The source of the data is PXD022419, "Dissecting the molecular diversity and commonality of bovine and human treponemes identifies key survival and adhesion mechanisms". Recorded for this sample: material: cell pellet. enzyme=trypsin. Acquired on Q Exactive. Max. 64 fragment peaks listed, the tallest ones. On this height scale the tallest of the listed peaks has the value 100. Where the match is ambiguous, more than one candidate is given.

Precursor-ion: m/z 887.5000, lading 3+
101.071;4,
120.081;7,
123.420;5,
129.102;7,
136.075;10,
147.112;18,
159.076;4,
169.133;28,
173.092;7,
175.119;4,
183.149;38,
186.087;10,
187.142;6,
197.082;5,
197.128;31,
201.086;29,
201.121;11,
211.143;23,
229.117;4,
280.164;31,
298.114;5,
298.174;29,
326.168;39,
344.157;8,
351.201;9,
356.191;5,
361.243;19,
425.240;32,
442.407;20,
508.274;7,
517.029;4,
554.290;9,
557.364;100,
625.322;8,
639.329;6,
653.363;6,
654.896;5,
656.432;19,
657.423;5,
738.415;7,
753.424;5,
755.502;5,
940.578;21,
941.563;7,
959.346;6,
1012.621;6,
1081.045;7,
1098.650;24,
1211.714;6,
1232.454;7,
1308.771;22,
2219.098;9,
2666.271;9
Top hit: EALPVEVTVNGGSVPLSAGQVVPVTIK
Conf.: good, 90%
Alternatives: none in contention
Modified residues: none | Calculated monoisotopic mass: 2659.4796 Da | Precursor mass error: -0.5 ppm | Bond coverage: 10 of 26 | Source protein: Ig-like domain-containing protein (HMPREF9195_00510, A0AA87TFS6) | Protein positions: 111-137 | Observed mass: 2659.478 Da | Order taken from the database: E1-A2, L3-E6, V7-V14, P15-L16, S17-A18, G19-Q20, P23-V24, T25-I26
Ions assigned: 557.364 = y5; 326.168 = PVE internal; 425.240 = PVEV internal; 280.164 = PLS-H2O internal; 298.174 = PLS internal; 201.086 = b2; 1098.650 = y11; 940.578 = y9; 656.432 = y6; 361.243 = y3; 147.112 = y1; 554.290 = PLSAGQ internal; 344.157 = SAGQ internal; 173.092 = a2; 129.102 = y1-H2O; 639.329 = b6; 654.896 = y13^2+; 755.502 = y7; 356.191 = AGQV internal; 101.071 = immonium Q